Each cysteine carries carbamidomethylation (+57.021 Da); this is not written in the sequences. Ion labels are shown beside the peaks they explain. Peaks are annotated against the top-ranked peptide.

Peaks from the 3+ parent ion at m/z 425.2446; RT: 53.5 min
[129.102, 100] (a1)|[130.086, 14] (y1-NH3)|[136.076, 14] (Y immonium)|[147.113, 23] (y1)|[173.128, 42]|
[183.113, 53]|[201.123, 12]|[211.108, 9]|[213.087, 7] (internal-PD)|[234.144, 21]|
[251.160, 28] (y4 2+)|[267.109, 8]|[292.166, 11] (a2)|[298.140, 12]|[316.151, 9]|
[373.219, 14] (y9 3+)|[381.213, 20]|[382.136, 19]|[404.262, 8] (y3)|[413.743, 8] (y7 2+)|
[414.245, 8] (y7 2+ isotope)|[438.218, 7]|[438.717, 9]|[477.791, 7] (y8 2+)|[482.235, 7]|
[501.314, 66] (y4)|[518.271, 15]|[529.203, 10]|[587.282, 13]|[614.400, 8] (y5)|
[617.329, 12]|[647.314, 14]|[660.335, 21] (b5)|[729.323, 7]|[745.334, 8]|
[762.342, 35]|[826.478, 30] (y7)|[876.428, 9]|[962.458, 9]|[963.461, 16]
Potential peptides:
1. [Carbamyl]-LYKPDIPTRK - high, 85%
2. none of these - very low, 15%
Mods: carbamylation on the N-terminus | Elemental formula: C58H96N16O16 | Calculated mass: 1272.7190 Da | Mass error: -5.5 ppm | Cleavages seen: 7 of 9 | Source protein: Uncharacterized protein LOC113498483 isoform X1 (LOC113498483, A0A7E5W108) | Location: 563-572 | Measured neutral mass: 1272.712 Da | Residues whose order the peaks leave open: P4-D5, T8-R9

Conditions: Biological source: Trichoplusia ni. The sample was digested using trypsin. The fragmentation method was HCD, and the measurements were made on Orbitrap Exploris 480.